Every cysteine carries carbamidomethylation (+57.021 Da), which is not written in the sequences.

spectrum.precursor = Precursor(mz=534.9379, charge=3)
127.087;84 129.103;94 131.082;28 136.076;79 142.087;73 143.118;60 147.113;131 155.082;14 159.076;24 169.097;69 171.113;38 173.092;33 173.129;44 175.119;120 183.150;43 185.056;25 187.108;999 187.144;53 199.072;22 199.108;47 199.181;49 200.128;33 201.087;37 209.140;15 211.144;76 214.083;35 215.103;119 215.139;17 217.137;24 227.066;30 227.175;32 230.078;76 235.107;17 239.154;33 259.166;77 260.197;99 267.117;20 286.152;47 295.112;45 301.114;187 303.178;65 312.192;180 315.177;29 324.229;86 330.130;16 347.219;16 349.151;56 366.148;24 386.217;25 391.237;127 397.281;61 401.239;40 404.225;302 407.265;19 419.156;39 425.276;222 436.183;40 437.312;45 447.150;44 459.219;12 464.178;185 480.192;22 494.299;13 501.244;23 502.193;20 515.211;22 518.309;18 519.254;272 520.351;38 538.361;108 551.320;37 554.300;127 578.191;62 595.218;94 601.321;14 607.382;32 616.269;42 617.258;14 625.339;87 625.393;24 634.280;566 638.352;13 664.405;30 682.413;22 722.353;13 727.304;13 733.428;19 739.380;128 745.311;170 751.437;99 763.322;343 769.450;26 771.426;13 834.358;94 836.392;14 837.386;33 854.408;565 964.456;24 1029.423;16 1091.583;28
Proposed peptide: TPLIISGSAEDDTQR
Assignment confidence: 99%
Calculated monoisotopic mass: 1601.7897 Da
Error: +1.4 ppm
Matched intensity: 39%
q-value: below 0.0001
Residues the ladder does not order: T1-P2
Identified fragments: [(171.11, "a2"), (175.12, "y1"), (199.11, "b2"), (286.15, "y2-NH3"), (303.18, "y2"), (312.19, "b3"), (324.23, "int PLI"), (386.22, "y3-H2O"), (397.28, "a4"), (404.23, "y3"), (407.27, "b4-H2O"), (425.28, "b4"), (437.31, "int PLII"), (501.24, "y4-H2O"), (519.25, "y4"), (520.35, "b5-H2O"), (538.36, "b5"), (607.38, "b6-H2O"), (616.27, "y5-H2O"), (617.26, "y5-NH3"), (625.39, "b6"), (634.28, "y5"), (664.41, "b7-H2O"), (682.41, "b7"), (745.31, "y6-H2O"), (751.44, "b8-H2O"), (763.32, "y6"), (769.45, "b8"), (834.36, "y7")]
Looks chimeric with: DVDNAYMIK [z=2] - y1 147.11, b2 215.10, y2 260.20, b3 330.13, y3 391.24, b5 515.21, y4 554.30, y5 625.34, y6 739.38, y7 854.41

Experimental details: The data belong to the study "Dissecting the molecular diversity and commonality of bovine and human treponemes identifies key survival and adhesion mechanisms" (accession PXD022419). Recorded for this sample: organism: Treponema phagedenis; material: cell pellet. Protein digestion was performed with trypsin. Source instrument: Q Exactive.